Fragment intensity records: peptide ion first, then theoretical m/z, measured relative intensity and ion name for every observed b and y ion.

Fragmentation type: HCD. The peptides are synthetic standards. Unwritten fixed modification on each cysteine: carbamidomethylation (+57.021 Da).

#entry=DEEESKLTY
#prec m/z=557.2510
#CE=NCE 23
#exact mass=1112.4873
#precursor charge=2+
       mz    Height       Ion
=============================
  182.081      89.0        y1
  245.077     100.0        b2
  283.129      41.0        y2
  374.119      30.0        b3
  396.213       5.0        y3
  416.190       1.0     b7^2+
  435.216      12.0     y7^2+
  466.714      19.0     b8^2+
  499.737       2.0     y8^2+
  503.162      14.0        b4
  524.308      10.0        y4
  590.194       7.0        b5
  611.340      37.0        y5
  718.289       8.0        b6
  740.383      40.0        y6
  831.373      24.0        b7
  869.425      64.0        y7
  932.421      46.0        b8
$$$$

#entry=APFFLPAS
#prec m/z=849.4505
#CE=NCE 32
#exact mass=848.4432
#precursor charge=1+
       mz    Height       Ion
=============================
  169.097      41.0        b2
  177.087       2.0        y2
  274.140      58.0        y3
  316.166      67.0        b3
  387.224      22.0        y4
  463.234     100.0        b4
  576.318      41.0        b5
  744.408       3.0        b7
  778.413       2.0        y7
$$$$

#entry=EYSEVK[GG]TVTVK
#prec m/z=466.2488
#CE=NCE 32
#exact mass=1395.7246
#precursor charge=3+
       mz    Height       Ion
=============================
  147.113      67.0        y1
  223.652       1.0     y4^2+
  246.181      34.0        y2
  274.176       2.0     y5^2+
  293.113       6.0        b2
  347.229      81.0        y3
  380.145       3.0        b3
  395.245      28.0     y6^2+
  444.779      31.0     y7^2+
  446.297      40.0        y4
  509.188       3.0        b4
  547.345     100.0        y5
  552.817       5.0     y9^2+
  608.256       2.0        b5
  789.483      18.0        y6
  888.551       9.0        y7
$$$$

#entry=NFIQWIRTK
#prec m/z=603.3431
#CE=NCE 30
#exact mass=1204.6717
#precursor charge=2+
       mz    Height       Ion
=============================
  147.113       7.0        y1
  248.160       6.0        y2
  262.119      63.0        b2
  375.203      34.0        b3
  404.262      19.0        y3
  416.245       4.0     y6^2+
  472.787      25.0     y7^2+
  503.261       5.0        b4
  517.346      21.0        y4
  546.322      18.0     y8^2+
  689.341       6.0        b5
  703.425      60.0        y5
  831.484     100.0        y6
  944.568      65.0        y7
  958.526       4.0        b7
 1059.573       4.0        b8
 1091.636       3.0        y8
$$$$

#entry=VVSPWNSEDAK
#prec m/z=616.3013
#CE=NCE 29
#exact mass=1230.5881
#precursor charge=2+
       mz    Height       Ion
=============================
  147.113       4.0        y1
  199.144      52.0        b2
  218.150      21.0        y2
  286.176      19.0        b3
  333.177       4.0        y3
  425.190       4.0     y7^2+
  462.219       2.0        y4
  473.717      81.0     y8^2+
  517.233      69.0     y9^2+
  549.251      11.0        y5
  663.294      24.0        y6
  849.374      26.0        y7
  946.427      70.0        y8
 1033.458     100.0        y9
 1132.527       6.0       y10
$$$$

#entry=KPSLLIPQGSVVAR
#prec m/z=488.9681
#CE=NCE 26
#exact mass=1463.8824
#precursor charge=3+
       mz    Height       Ion
=============================
  175.119       1.0        y1
  226.155       2.0        b2
  246.156       2.0        y2
  313.187       1.0        b3
  345.224       9.0        y3
  375.250       1.0     b7^2+
  407.233     100.0     y8^2+
  426.271       2.0        b4
  444.293       6.0        y4
  463.775       2.0     y9^2+
  467.790       1.0     b9^2+
  531.325       7.0        y5
  539.355      31.0        b5
  588.346      49.0        y6
  652.439      74.0        b6
  716.405      15.0        y7
  749.492       2.0        b7
  813.458      21.0        y8
  877.551       2.0        b8
$$$$

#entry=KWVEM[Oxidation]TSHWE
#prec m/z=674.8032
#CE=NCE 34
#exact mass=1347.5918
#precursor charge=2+
       mz    Height       Ion
=============================
  148.060      32.1        y1
  315.182      42.9        b2
  334.140     100.0        y2
  414.250      39.3        b3
  471.199     100.0        y3
  508.237      35.7     b8^2+
  543.293      10.7        b4
  558.231      39.3        y4
  601.277      14.3     b9^2+
  659.278      28.6        y5
  791.376       7.1        b6
  806.314      21.4        y6
  878.408      21.4        b7
  935.356      35.7        y7
 1015.467      32.1        b8
 1034.425      42.9        y8
 1220.504      21.4        y9
$$$$

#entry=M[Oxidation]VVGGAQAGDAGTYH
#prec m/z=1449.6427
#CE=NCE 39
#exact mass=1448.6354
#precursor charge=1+
       mz    Height       Ion
=============================
  156.077     100.0        y1
  247.111      12.0        b2
  319.140      35.0        y2
  346.180      12.0        b3
  420.188       7.0        y3
  477.209      14.0        y4
  548.246      21.0        y5
  663.273       5.0        y6
  720.295      11.0        y7
  791.332       6.0        y8
$$$$

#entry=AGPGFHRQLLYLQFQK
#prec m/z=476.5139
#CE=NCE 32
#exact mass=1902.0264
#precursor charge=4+
       mz    Height       Ion
=============================
  129.066      16.0        b2
  147.113      17.0        y1
  226.119       2.0        b3
  275.171      11.0        y2
  275.653       2.0     y4^2+
  283.140       2.0        b4
  322.175       2.0     b9^3+
  362.188       8.0     b7^2+
  414.224       2.0    b11^3+
  422.240      39.0        y3
  426.217      21.0     b8^2+
  482.759      72.0     b9^2+
  539.301     100.0    b10^2+
  550.298      34.0        y4
  567.267       2.0        b6
  586.314       3.0    b15^3+
  592.330      19.0    y14^3+
  611.337      12.0    y15^3+
  620.833      57.0    b11^2+
  663.382      21.0        y5
  668.890       3.0    y10^2+
  677.375      17.0    b12^2+
  723.369       4.0        b7
  737.420       6.0    y11^2+
  741.404       4.0    b13^2+
  810.954       4.0    y12^2+
  814.938       2.0    b14^2+
  826.446      13.0        y6
  839.465      15.0    y13^2+
  851.427       2.0        b8
  939.530       3.0        y7
  964.511       4.0        b9
 1077.595       8.0       b10
$$$$

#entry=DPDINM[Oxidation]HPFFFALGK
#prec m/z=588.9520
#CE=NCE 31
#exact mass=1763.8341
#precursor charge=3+
       mz    Height       Ion
=============================
  147.113      37.0        y1
  204.134      71.0        y2
  213.087      63.0        b2
  268.166       4.0     y5^2+
  317.218      30.0        y3
  328.114      84.0        b3
  388.255      18.0        y4
  415.234      39.0     y7^2+
  441.198       8.0        b4
  463.760      66.0     y8^2+
  532.290      18.0     y9^2+
  535.324      21.0        y5
  555.241       4.0        b5
  605.807      16.0    y10^2+
  662.829      60.0    y11^2+
  682.392      42.0        y6
  702.276       4.0        b6
  719.371      34.0    y12^2+
  776.884      53.0    y13^2+
  829.461      23.0        y7
  839.335       4.0        b7
  926.513     100.0        y8
 1063.572      16.0        y9
$$$$

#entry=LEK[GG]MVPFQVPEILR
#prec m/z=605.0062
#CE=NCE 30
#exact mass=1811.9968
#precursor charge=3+
       mz    Height       Ion
=============================
  175.119       4.0        y1
  243.134       4.0        b2
  314.195      34.0     y5^2+
  363.729       2.0     y6^2+
  401.287       5.0        y3
  406.720       6.0     b6^2+
  480.255       2.0     b7^2+
  485.272       2.0        b3
  530.330       4.0        y4
  544.284       5.0     b8^2+
  549.819       5.0     y9^2+
  593.818       1.0     b9^2+
  616.312       4.0        b4
  627.382     100.0        y5
  715.381      27.0        b5
  726.451      20.0        y6
  812.433       2.0        b6
  854.509      14.0        y7
  959.502      11.0        b7
 1001.578       3.0        y8
 1087.560       8.0        b8
 1098.631       4.0        y9
 1186.629       4.0        b9
$$$$